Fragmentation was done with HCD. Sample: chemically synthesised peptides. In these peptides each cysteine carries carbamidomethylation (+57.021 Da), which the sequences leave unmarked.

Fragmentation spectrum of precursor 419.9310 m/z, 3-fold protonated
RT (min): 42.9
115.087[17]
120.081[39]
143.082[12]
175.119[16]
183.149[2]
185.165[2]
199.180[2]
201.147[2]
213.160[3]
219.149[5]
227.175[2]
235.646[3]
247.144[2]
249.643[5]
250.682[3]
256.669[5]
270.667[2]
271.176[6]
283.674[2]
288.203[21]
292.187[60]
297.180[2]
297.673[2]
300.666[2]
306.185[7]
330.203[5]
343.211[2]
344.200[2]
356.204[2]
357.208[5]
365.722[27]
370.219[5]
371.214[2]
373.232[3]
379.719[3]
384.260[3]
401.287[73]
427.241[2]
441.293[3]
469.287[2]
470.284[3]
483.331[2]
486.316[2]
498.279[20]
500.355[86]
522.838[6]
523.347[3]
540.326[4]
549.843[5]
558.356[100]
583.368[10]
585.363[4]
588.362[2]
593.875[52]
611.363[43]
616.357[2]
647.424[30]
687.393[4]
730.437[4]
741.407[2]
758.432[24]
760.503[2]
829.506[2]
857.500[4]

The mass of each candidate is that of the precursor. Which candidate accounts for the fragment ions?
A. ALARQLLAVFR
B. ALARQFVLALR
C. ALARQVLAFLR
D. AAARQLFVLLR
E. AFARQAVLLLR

D, i.e. AAARQLFVLLR. The matched b and y ions number 4 for A, 7 for B, 5 for C, 20 for D and 6 for E.

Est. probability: 99%
Peaks accounted for:
115.087	a2
120.081	imm F
143.082	b2
175.119	y1
185.165	int(VL-CO)
199.180	int(LL-CO)
201.147	y3 2+
213.160	int(VL)
219.149	int(FV-CO)
227.175	int(LL)
247.144	int(FV)
249.643	b5 2+
250.682	y4 2+
271.176	y2-NH3
288.203	y2
297.180	b6-H2O 2+
297.673	b6-NH3 2+
306.185	b6 2+
356.204	int(ARQ)
370.219	b4
379.719	b7 2+
384.260	y3-NH3
401.287	y3
427.241	int(AARQ)
469.287	int(ARQL)
470.284	a5
483.331	y4-NH3
498.279	b5
500.355	y4
522.838	y8 2+
549.843	y9-NH3 2+
558.356	y9 2+
583.368	a6
585.363	y10-NH3 2+
593.875	y10 2+
611.363	b6
647.424	y5
730.437	a7
741.407	b7-NH3
758.432	b7
760.503	y6
829.506	a8
857.500	b8